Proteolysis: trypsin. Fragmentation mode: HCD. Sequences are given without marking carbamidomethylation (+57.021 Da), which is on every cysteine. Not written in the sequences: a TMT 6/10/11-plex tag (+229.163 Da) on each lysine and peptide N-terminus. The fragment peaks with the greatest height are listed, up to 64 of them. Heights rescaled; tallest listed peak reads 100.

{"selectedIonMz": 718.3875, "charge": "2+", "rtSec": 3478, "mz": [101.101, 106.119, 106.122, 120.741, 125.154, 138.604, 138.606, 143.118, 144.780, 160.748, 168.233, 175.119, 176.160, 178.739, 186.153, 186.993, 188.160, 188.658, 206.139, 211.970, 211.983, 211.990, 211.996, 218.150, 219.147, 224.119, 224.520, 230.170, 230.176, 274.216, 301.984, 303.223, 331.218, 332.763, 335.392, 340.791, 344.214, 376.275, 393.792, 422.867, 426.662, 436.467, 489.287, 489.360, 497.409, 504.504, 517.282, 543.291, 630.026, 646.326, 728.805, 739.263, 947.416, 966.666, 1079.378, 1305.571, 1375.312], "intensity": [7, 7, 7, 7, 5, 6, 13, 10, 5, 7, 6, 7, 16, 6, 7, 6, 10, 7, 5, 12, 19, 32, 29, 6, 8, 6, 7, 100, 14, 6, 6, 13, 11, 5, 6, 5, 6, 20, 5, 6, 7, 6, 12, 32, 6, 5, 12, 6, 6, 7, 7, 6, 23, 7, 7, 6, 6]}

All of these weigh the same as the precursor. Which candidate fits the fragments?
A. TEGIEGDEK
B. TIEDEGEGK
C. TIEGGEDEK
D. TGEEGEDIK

The answer is D.

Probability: 0.98
Peak assignments: whole tag = 230.170; y2 = 489.360; b7 = 947.416; y1 = 376.275; a1 = 303.223; a3 = 489.287; b3 = 517.282; b1 = 331.218; b4 = 646.326